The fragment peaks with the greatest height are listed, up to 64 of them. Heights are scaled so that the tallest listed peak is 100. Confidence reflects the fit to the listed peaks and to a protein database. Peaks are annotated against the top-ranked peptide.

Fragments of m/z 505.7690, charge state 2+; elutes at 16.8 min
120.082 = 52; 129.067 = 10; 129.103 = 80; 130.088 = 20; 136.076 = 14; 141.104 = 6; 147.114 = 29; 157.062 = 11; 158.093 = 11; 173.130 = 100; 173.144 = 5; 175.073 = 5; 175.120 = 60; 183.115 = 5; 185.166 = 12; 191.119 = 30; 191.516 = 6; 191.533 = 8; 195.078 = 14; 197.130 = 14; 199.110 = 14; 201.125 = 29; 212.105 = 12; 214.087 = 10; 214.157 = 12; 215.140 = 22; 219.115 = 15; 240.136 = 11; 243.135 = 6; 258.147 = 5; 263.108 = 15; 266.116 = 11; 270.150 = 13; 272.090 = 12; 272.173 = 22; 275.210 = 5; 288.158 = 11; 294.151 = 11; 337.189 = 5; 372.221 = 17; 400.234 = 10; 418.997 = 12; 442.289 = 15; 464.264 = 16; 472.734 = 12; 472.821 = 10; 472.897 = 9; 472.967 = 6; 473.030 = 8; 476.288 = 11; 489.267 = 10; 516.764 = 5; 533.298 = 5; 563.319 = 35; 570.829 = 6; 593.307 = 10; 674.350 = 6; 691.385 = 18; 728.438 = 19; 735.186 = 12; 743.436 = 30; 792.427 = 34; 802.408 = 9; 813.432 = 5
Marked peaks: 175.120 -> y(1) +R; 476.288 -> y(4) +STL; 563.319 -> y(5) +S; 691.385 -> y(6) +Q; 792.427 -> y(7) +T; 219.115 -> b(2) +AF; 158.093 -> y(1)-NH3; 674.350 -> y(6)-NH3; 337.189 -> y(6)-H2O^2; 191.119 -> a(2); 120.082 -> imm F
Match: AFTQSSTLR
Confidence: very strong, 99%
Competing matches: none close
Modifications: none
Chemical formula: C43H71N13O15
Calculated mass: 1009.5193 Da
Precursor mass error: +4.1 ppm
Backbone bonds with an ion: 5 of 8
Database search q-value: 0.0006
Organism: Homo sapiens

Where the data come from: The sample was prepared from Homo sapiens. Conditions of this sample: strain: HEK293T; material: cells; treatment: untreated; extract: tandem affinity purification (streptavidin and S-protein beads). The digest was prepared with trypsin. Data were collected with HCD fragmentation on Q Exactive.